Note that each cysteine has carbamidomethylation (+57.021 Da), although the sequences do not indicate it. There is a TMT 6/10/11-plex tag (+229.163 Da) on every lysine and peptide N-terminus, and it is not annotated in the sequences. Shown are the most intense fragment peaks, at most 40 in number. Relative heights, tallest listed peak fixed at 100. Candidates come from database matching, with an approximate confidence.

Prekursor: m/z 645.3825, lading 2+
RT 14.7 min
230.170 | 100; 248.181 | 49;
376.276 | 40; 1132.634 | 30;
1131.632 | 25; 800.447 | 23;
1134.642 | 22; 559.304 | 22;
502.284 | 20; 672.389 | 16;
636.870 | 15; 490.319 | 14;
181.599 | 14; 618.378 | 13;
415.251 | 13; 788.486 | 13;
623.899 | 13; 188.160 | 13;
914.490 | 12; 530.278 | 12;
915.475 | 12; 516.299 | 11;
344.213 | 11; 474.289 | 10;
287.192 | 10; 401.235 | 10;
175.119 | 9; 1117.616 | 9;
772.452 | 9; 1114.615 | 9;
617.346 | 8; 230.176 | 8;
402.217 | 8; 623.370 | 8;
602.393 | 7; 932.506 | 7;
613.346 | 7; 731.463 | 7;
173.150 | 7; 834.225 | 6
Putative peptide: GNTGLQNK
Probability: 99%
Modified residues: only the fixed ones
Molecular formula: C49[13C]8H98N14[15N]2O17
Theoretical neutral mass: 1288.7505 Da
Bond coverage: 7 of 7
What each peak is: 376.276 [y1] | 490.319 [y2] | 618.378 [y3] | 731.463 [y4] | 788.486 [y5] | 287.192 [b1] | 401.235 [b2] | 502.284 [b3] | 559.304 [b4] | 672.389 [b5] | 800.447 [b6] | 914.490 [b7] | 474.289 [a3] | 772.452 [a6] | 636.870 [prec-NH3^2+] | 230.170 [tag ion]

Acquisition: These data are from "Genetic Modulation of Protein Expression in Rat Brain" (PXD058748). Biological source: Rattus norvegicus. The sample: material: whole brain. Digestion of the proteins employed trypsin. Fragmentation by HCD; spectra measured on Orbitrap Fusion.